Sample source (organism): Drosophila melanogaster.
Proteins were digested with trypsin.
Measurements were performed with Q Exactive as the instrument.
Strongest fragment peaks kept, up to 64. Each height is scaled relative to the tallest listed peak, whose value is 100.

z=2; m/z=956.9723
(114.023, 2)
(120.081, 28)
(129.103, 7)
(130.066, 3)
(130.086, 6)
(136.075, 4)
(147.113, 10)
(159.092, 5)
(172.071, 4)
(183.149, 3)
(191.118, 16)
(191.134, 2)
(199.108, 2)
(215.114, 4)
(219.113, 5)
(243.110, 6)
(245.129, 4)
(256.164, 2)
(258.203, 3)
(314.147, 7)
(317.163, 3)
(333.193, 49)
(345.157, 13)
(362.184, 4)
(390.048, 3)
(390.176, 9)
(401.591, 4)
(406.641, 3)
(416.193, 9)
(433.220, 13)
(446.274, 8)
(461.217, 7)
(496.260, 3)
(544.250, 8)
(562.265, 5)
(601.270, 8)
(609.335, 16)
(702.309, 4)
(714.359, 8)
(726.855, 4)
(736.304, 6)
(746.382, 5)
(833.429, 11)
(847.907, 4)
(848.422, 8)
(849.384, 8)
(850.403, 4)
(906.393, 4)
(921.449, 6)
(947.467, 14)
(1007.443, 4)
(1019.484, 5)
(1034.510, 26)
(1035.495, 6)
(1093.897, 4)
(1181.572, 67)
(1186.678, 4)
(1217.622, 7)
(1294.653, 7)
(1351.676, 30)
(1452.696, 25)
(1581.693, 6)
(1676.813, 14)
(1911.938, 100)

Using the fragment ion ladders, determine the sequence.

With m/z 956.9723 and charge 2+, the precursor has a neutral mass of 1911.930 Da.

In the y series, reading runs from the C-terminus and begins at water plus a proton (19.018):
y1 147.113: +128.095 = K
y2 333.193: +186.080 = W
y3 446.274: +113.081 = L/I
y4 609.335: +163.061 = Y
y6 833.429: +224.094 = maybe H + S; order not shown
y7 947.467: +114.038 = N
y8 1034.510: +87.043 = S
y9 1181.572: +147.062 = F
y10 1294.653: +113.081 = L/I
y11 1351.676: +57.023 = G
Delta (MH+ - last y): 561.26 = a gap that this step does not resolve

Reading the b ions from the N-terminus, with a proton (1.007) as the start:
b2 219.113: +218.106 = maybe A + F; order not shown
b ion 390.176: +171.063 = maybe G + N; order not shown
b ion 461.217: +71.041 = A
b ion 562.265: +101.048 = T

These steps get as far as <gap 218.106><gap 171.063>ATGLFSN<gap 224.094>YLWK, leaving the gaps open. I and L are not distinguished.

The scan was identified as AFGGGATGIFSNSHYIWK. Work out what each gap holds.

AF weighs 218.106, for the gap of 218.106.
GGG weighs 171.064, for the gap of 171.063.
SH weighs 224.091, for the gap of 224.094.
Calculated mass 1911.927 Da; observed 1911.930 Da.

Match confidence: 0.99
Assigned peaks: 120.081 -> imm F, 129.103 -> y1-H2O, 130.086 -> y1-NH3, 136.075 -> imm Y, 147.113 -> y1, 159.092 -> imm W, 172.071 -> int GGG, 191.118 -> a2, 219.113 -> b2, 243.110 -> int GGGA, 333.193 -> y2, 362.184 -> a5, 390.176 -> b5, 433.220 -> a6, 446.274 -> y3, 461.217 -> b6, 544.250 -> b7-H2O, 562.265 -> b7, 601.270 -> b8-H2O, 609.335 -> y4, 714.359 -> b9-H2O, 726.855 -> y12^2+, 833.429 -> y6, 847.907 -> y16^2+, 921.449 -> y17^2+, 947.467 -> y7, 1034.510 -> y8, 1181.572 -> y9, 1294.653 -> y10, 1351.676 -> y11, 1676.813 -> y16-H2O